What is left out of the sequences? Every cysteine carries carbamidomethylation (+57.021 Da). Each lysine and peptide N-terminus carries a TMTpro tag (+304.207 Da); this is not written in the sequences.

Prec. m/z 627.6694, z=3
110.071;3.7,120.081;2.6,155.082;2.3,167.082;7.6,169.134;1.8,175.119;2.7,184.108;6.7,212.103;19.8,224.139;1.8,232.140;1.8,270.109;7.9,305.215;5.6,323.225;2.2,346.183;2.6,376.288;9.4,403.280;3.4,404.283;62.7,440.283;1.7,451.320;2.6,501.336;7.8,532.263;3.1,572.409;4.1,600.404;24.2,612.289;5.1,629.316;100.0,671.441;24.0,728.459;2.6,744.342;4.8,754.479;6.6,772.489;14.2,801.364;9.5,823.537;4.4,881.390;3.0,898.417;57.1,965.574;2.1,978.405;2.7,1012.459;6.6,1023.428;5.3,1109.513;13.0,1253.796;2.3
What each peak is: 175.12 y1 +R | 232.14 y2 +G | 346.18 y3 +N | 532.26 y4 +W | 629.32 y5 +P | 744.34 y6 +D | 801.36 y7 +G | 898.42 y8 +P | 1012.46 y9 +N | 1109.51 y10 +P | 404.28 b1 +V | 501.34 b2 +P | 600.40 b3 +V | 671.44 b4 +A | 772.49 b5 +T | 612.29 y5-NH3 | 881.39 y8-NH3 | 754.48 b5-H2O | 965.57 b7-H2O | 376.29 a1 | 572.41 a3 | 155.08 PG internal | 184.11 PN-CO internal | 212.10 PN internal | 270.11 PGD internal | 305.22 cleaved tag
Assignment: VPVATPNPGDPWNGR
Chance of being right: 0.99
Mods: only the fixed ones | Molecular formula: C78[13C]7H130N22[15N]2O24 | Calculated mass: 1879.9865 Da | Backbone bonds with an ion: 14 of 14 | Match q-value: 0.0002 | From protein: E3 ubiquitin-protein ligase CBL (Cbl, A0A8I6G3R2) | Precursor neutral mass: 1879.986 Da | Residues the ladder does not order: none

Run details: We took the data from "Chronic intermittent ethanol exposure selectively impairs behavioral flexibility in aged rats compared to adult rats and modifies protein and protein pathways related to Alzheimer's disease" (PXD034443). Sample from Rattus norvegicus. Recorded for this sample: material: hippocampus; time: aged (70 weeks old at start); tmt mix: ethanol gavage and water gavage rats; fraction: 4. Enzymatic digestion was performed using trypsin. The measurements were made on Q Exactive HF.